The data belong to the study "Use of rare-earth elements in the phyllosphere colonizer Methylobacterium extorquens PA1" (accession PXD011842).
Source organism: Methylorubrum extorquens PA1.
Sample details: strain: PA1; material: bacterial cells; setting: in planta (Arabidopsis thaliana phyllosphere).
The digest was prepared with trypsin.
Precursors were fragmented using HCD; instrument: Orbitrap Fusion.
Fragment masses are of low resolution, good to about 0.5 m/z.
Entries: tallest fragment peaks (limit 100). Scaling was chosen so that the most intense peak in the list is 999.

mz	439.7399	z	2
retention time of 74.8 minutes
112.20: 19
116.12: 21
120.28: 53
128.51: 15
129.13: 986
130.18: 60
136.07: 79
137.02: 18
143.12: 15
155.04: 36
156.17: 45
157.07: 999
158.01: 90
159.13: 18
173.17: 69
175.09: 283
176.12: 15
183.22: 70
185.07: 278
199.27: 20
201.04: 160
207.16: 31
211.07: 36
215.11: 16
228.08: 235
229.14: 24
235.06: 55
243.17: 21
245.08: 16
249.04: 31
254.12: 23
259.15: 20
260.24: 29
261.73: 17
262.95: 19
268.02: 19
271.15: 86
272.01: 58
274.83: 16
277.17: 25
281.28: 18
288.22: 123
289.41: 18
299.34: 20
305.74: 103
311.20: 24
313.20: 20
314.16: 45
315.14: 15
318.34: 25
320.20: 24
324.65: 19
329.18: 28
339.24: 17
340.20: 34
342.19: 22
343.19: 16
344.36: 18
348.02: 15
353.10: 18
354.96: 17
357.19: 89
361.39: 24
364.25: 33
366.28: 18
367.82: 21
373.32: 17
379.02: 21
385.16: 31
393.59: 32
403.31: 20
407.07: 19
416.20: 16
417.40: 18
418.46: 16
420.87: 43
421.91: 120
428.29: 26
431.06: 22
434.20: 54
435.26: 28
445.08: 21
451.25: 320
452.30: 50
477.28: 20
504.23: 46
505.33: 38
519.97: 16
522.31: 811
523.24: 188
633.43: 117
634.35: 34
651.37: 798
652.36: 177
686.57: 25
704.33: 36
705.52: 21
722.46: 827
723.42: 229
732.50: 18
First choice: [+43.0058]-LAEAYLR 85% / another sequence or form 15%
Mods: carbamylation on the N-terminus | Elemental formula: C39H63N11O12 | Theoretical neutral mass: 877.4658 Da | Precursor mass error: -0.6 ppm | Bond coverage: 6 of 6 | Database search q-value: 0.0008 | Taxon: Methylorubrum extorquens | Observed mass: 877.465 Da | Order not fixed by the main ion series: none
Peaks accounted for: 129.13 is a1, 136.07 is Y immonium, 157.07 is b1, 175.09 is y1, 228.08 is b2, 271.15 is y2-NH3, 288.22 is y2, 329.18 is a3, 357.19 is b3, 428.29 is b4, 451.25 is y3, 452.30 is y3 isotope, 522.31 is y4, 523.24 is y4 isotope, 633.43 is y5-H2O, 651.37 is y5, 652.36 is y5 isotope, 704.33 is b6, 705.52 is b6 isotope, 722.46 is y6, 723.42 is y6 isotope